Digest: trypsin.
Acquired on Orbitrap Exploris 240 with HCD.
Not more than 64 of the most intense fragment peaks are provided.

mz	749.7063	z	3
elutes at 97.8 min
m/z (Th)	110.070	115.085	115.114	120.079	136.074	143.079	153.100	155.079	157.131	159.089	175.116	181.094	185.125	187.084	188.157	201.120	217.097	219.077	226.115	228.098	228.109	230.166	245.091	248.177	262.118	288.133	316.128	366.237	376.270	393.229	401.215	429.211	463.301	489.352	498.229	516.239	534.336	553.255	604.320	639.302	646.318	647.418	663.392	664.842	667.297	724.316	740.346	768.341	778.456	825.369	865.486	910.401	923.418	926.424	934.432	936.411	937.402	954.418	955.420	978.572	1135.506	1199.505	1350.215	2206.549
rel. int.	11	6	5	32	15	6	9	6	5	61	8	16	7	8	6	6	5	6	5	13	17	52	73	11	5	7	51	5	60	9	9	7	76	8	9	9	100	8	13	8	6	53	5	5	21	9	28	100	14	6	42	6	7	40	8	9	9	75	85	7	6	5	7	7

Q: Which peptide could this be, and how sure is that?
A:
#1 (+229.16)-YC(+57.02)NTWPM(+15.99)AISMLASK(+229.16) (confident)

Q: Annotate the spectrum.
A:
imm Y	136.07
int AI-CO	157.13
imm W	159.09
int AI	185.13
int IS	201.12
int PM(+15.99)-CO	217.10
int M(+15.99)A	219.08
whole tag	230.17
int PM(+15.99)	245.09
int PM(+15.99)A	316.13
y1	376.27
b1	393.23
int PM(+15.99)AI	429.21
y2	463.30
int PM(+15.99)AIS	516.24
y3	534.34
b2	553.26
a3	639.30
y4	647.42
b3	667.30
a4	740.35
b4	768.34
y5	778.46
y6	865.49
a5	926.42
b5-H2O	936.41
b5	954.42
b5 M+1	955.42
y7	978.57